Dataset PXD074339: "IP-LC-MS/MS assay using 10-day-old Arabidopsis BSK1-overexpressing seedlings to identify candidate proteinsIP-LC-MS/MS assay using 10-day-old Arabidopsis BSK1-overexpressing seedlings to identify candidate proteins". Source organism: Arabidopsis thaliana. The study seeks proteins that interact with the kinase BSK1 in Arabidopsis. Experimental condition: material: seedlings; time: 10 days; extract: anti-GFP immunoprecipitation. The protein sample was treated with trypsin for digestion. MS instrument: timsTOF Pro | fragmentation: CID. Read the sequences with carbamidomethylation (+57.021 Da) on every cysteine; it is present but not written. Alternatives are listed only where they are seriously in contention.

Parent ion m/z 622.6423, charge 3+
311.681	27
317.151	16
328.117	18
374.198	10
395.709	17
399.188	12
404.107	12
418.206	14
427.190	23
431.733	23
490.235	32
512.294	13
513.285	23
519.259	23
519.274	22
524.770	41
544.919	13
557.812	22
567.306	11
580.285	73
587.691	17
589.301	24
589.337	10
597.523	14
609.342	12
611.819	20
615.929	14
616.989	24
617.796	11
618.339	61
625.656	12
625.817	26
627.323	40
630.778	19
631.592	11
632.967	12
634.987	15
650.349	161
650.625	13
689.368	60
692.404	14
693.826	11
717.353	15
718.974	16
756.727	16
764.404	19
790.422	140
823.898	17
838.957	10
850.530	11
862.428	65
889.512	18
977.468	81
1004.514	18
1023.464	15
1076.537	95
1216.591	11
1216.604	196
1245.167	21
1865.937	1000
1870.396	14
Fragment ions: 418.206 y3; 519.259 y4; 618.339 y5; 689.368 y6; 790.422 y7; 395.709 y7^2+; 1004.514 y9; 1216.591 y11; 513.285 b4; 650.349 b5; 374.198 b6^2+; 862.428 b7; 977.468 b8; 1076.537 b9; 589.301 b10^2+; 580.285 b10-H2O^2+; 1865.937 precursor
Match: IRNEHPDDVTAVTNER - almost certain
Molecular formula: C76H124N26O29 | Monoisotopic mass: 1864.9028 Da | Precursor mass error: +1.2 ppm | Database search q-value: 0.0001 | Source protein: Probable protein phosphatase 2C 4 (PLL5, Q9LQN6) | Species: Arabidopsis thaliana | Residues whose order the peaks leave open: I1-E4, N14-R16